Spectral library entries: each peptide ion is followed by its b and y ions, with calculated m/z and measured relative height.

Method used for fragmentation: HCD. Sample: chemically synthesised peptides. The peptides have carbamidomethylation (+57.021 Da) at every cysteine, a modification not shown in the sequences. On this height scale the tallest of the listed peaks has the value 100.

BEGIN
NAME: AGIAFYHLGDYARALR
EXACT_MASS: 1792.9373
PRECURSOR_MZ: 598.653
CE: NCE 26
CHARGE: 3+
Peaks
129.066, 1% b2 | 175.119, 5% y1 | 242.150, 24% b3 | 313.187, 14% b4 | 375.224, 25% y6^2+ | 460.255, 4% b5
461.249, 10% y8^2+ | 517.791, 17% y9^2+ | 586.320, 54% y10^2+ | 667.852, 69% y11^2+ | 741.386, 99% y12^2+ | 760.378, 8% b7
776.905, 100% y13^2+ | 833.447, 7% y14^2+ | 861.957, 2% y15^2+ | 1045.510, 7% b10
END

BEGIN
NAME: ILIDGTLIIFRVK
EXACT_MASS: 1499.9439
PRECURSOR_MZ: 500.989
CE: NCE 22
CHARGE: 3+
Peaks
227.175, 16% b2 | 523.840, 4% y9^2+ | 549.351, 1% y4 | 581.353, 13% y10^2+ | 637.895, 100% y11^2+ | 662.435, 3% y5
694.437, 27% y12^2+ | 775.519, 2% y6
END

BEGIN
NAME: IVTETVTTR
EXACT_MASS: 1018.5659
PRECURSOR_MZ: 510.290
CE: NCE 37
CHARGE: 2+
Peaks
175.119, 9% y1 | 213.160, 18% b2 | 276.167, 3% y2 | 314.207, 2% b3 | 377.214, 10% y3 | 476.283, 10% y4
577.330, 36% y5 | 706.373, 17% y6 | 807.421, 100% y7 | 906.489, 14% y8
END

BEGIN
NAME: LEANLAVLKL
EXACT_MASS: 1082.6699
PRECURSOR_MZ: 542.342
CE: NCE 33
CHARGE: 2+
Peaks
132.102, 5% y1 | 243.134, 100% b2 | 260.197, 57% y2 | 314.171, 14% b3 | 373.281, 35% y3 | 428.214, 13% b4
472.349, 22% y4 | 541.298, 6% b5 | 543.386, 35% y5 | 612.335, 6% b6 | 656.471, 13% y6 | 711.404, 7% b7
770.513, 17% y7 | 841.551, 79% y8 | 952.583, 5% b9 | 970.593, 29% y9
END

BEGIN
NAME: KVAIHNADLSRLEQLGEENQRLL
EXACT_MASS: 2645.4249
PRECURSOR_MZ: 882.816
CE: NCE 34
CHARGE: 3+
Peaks
132.102, 3% y1 | 228.171, 19% b2 | 245.186, 6% y2 | 299.208, 47% b3 | 401.287, 9% y3 | 412.292, 31% b4
529.346, 6% y4 | 549.351, 34% b5 | 643.389, 34% y5 | 663.394, 6% b6 | 724.404, 9% b13^2+ | 772.431, 31% y6
788.434, 6% b14^2+ | 842.952, 16% y14^2+ | 844.976, 3% b15^2+ | 849.458, 12% b8 | 899.495, 87% y15^2+ | 901.474, 12% y7
957.008, 19% y16^2+ | 958.495, 44% y8 | 992.527, 44% y17^2+ | 1002.529, 6% b18^2+ | 1049.548, 94% y18^2+ | 1071.579, 19% y9
1118.078, 100% y19^2+ | 1123.580, 6% b20^2+ | 1199.638, 16% y10 | 1201.630, 16% b21^2+ | 1210.138, 34% y21^2+ | 1259.672, 9% y22^2+
1328.680, 6% y11
END

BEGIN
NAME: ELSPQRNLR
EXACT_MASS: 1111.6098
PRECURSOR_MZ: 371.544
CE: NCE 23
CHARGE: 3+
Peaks
175.119, 1% y1 | 243.134, 2% b2 | 279.677, 4% y4^2+ | 343.706, 9% y5^2+ | 392.233, 100% y6^2+ | 402.246, 2% y3
435.749, 97% y7^2+ | 492.291, 6% y8^2+
END

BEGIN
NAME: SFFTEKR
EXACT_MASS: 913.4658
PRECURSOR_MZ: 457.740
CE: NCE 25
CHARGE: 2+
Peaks
175.119, 5% y1 | 235.108, 33% b2 | 267.156, 3% y4^2+ | 303.214, 15% y2 | 340.690, 52% y5^2+ | 382.176, 5% b3
414.224, 19% y6^2+ | 432.257, 9% y3 | 483.224, 2% b4 | 533.304, 42% y4 | 612.266, 1% b5 | 680.373, 100% y5
827.441, 1% y6
END

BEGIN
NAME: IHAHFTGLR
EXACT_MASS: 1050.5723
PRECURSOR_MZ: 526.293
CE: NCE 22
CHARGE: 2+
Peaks
175.119, 5% y1 | 251.150, 74% b2 | 322.187, 30% b3 | 345.224, 3% y3 | 365.703, 2% y6^2+ | 401.222, 11% y7^2+
446.272, 7% y4 | 459.246, 8% b4 | 469.751, 80% y8^2+ | 593.341, 16% y5 | 606.315, 4% b5 | 707.362, 2% b6
730.399, 37% y6 | 801.437, 100% y7 | 877.468, 3% b8
END

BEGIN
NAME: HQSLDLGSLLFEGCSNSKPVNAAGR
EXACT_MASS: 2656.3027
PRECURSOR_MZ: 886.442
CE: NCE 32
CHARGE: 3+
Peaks
175.119, 7% y1 | 266.125, 38% b2 | 303.178, 7% y3 | 353.157, 4% b3 | 374.215, 5% y4 | 488.258, 6% y5
581.268, 6% b5 | 659.320, 14% y13^2+ | 684.379, 100% y7 | 694.352, 6% b6 | 723.841, 6% y14^2+ | 751.373, 6% b7
797.376, 20% y15^2+ | 812.474, 7% y8 | 838.405, 8% b8 | 853.918, 15% y16^2+ | 899.506, 14% y9 | 910.460, 7% y17^2+
951.489, 24% b9 | 982.486, 23% y19^2+ | 1013.549, 7% y10 | 1039.028, 14% y20^2+ | 1064.573, 14% b10 | 1096.542, 9% y21^2+
1100.581, 15% y11 | 1196.600, 29% y23^2+ | 1260.611, 15% y12 | 1317.633, 19% y13 | 1340.684, 6% b12 | 1446.675, 15% y14
1593.744, 6% y15
END

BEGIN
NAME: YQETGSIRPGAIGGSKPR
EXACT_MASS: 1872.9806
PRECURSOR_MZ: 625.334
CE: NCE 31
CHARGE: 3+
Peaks
292.129, 20% b2 | 301.174, 2% y6^2+ | 421.172, 4% b3 | 548.323, 2% y11^2+ | 601.342, 5% y6 | 604.865, 3% y12^2+
648.381, 4% y13^2+ | 676.891, 24% y14^2+ | 727.415, 42% y15^2+ | 791.937, 100% y16^2+ | 855.966, 8% y17^2+ | 939.537, 5% y10
END

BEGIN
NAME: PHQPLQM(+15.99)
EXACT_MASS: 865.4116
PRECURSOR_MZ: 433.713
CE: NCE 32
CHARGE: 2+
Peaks
166.053, 61% y1 | 230.619, 2% b4^2+ | 235.119, 100% b2 | 287.161, 2% b5^2+ | 294.112, 14% y2 | 351.190, 2% b6^2+
363.178, 69% b3 | 407.196, 2% y3 | 460.230, 7% b4 | 504.249, 6% y4 | 573.314, 21% b5 | 701.373, 6% b6
END

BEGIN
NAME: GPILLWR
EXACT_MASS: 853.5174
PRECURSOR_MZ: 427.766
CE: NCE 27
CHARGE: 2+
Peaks
155.081, 60% b2 | 175.119, 12% y1 | 268.166, 24% b3 | 361.198, 19% y2 | 381.250, 6% b4 | 399.255, 12% y6^2+
474.282, 54% y3 | 494.334, 2% b5 | 587.366, 100% y4 | 700.450, 50% y5
END

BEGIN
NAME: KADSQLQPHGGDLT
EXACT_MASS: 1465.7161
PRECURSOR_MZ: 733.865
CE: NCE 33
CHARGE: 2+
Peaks
120.066, 4% y1 | 200.139, 19% b2 | 233.150, 7% y2 | 315.166, 54% b3 | 386.203, 2% b7^2+ | 402.198, 5% b4
462.219, 5% y5 | 503.259, 19% b9^2+ | 530.257, 11% b5 | 531.770, 12% b10^2+ | 560.281, 11% b11^2+ | 599.278, 27% y6
617.794, 100% b12^2+ | 643.341, 19% b6 | 674.336, 17% b13^2+ | 696.331, 85% y7 | 771.400, 37% b7 | 824.390, 4% y8
868.452, 3% b8 | 937.474, 6% y9 | 1005.511, 7% b9 | 1152.564, 4% y11
END